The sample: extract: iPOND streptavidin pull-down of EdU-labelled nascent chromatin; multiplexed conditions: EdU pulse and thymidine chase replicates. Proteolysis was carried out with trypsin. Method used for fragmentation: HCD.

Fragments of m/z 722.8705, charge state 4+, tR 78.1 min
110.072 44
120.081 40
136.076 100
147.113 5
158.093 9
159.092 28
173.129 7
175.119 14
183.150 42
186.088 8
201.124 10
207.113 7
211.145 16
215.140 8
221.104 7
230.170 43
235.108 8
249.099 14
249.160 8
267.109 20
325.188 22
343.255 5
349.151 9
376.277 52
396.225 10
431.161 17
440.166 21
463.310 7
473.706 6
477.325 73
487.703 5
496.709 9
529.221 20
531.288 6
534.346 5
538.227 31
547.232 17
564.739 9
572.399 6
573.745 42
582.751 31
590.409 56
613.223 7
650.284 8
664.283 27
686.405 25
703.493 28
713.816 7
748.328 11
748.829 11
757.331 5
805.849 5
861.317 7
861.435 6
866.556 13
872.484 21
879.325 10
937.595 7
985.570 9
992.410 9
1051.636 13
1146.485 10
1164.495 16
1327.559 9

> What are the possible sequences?
EHSDASHDITAYVSNPINAYLLTK[TMT6plex] 99%

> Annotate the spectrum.
ion	m/z
imm Y	136.076
y2	477.325
y3	590.409
y1	376.277
imm H	110.072
whole tag	230.170
b11-H2O^2	573.745
int PI-CO	183.150
b10-H2O^2	538.227
b11^2	582.751
y4	703.493
b12^2	664.283
int NPI	325.188
b8^2	440.166
b2	267.109
b10^2	547.232
b8-H2O^2	431.161
b11	1164.495
int PI	211.145
b2-H2O	249.099
y7	1051.636
y5	866.556
b14-H2O^2 M+1	748.829
b14-H2O^2	748.328
b11-H2O	1146.485
b8	879.325
int PINA	396.225
b12	1327.559
b9	992.410
b9^2	496.709
int NAY	349.151
int NA-CO	158.093
int IT	215.140
int NA	186.088
int AY	235.108
b8-H2O	861.317
b13^2	713.816
int AY-CO	207.113
y6	937.595
y3-H2O	572.399
b15-NH3^2	805.849
b9-H2O^2	487.703
b14^2	757.331

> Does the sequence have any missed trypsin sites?
None present.